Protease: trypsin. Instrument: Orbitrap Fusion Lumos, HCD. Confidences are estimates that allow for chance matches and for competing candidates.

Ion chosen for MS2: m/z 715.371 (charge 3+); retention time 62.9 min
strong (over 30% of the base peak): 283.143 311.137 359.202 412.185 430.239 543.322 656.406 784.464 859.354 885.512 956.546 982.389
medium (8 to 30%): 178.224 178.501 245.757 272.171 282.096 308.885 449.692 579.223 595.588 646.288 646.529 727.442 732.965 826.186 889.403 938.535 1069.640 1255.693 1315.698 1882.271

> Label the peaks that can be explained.
272.171 -> y2 +PR; 359.202 -> y3 +S; 430.239 -> y4 +A; 543.322 -> y5 +L; 656.406 -> y6 +L; 727.442 -> y7 +A; 784.464 -> y8 +G; 885.512 -> y9 +T; 956.546 -> y10 +A; 1069.640 -> y11 +L; 1255.693 -> y13 +GE; 311.137 -> b2 +FY; 412.185 -> b3 +T; 646.288 -> b5 +YA; 889.403 -> b8 +SGV; 938.535 -> y10-H2O; 283.143 -> a2

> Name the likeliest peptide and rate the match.
#1 FYTYASGVGELATGALLASPR (confident, 99%)

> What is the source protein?
Membrane protein (MSMEG_1944, A0QTS2), residues 50 to 70.

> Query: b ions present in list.
b2, b3, b5 and b8.

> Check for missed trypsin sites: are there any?
No.

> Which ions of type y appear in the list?
y2, y3, y4, y5, y6, y7, y8, y9, y10, y11 and y13.